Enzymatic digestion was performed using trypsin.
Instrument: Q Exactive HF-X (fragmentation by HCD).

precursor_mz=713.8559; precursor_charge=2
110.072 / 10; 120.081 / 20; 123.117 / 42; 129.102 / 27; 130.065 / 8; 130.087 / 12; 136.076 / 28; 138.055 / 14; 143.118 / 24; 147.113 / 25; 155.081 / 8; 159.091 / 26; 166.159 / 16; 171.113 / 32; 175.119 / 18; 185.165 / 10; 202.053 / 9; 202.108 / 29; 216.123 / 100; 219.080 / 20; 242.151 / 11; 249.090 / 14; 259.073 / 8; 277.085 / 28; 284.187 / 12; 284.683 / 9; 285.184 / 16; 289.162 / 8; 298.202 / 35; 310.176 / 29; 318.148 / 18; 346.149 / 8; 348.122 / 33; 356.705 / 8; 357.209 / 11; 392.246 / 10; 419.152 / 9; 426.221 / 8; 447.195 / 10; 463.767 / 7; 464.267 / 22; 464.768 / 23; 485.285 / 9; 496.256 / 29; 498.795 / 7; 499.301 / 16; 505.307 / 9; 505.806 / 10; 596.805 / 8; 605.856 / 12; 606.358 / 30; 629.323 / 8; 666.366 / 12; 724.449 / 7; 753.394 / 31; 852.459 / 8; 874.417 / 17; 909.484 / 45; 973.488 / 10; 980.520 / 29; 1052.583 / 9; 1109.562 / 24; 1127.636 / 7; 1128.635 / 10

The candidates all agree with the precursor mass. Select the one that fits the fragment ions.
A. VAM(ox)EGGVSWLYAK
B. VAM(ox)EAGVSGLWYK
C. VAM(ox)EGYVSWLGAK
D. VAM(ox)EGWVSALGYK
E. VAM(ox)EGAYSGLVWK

The peptide is VAM(ox)EAGVSGLWYK (B). Matches among the b and y ions: 6 for A, 12 for B, 6 for C, 7 for D and 7 for E.

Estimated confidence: very high, 99%
Annotation: 129.102 [y1-18], 130.087 [y1-17], 136.076 [imm(Y)], 143.118 [a2], 147.113 [y1], 159.091 [imm(W)], 171.113 [b2], 310.176 [y2], 318.148 [b3], 348.122 [AM(ox)E internal], 447.195 [b4], 496.256 [y3], 666.366 [y5], 753.394 [y6], 852.459 [y7], 909.484 [y8], 980.520 [y9], 1109.562 [y10]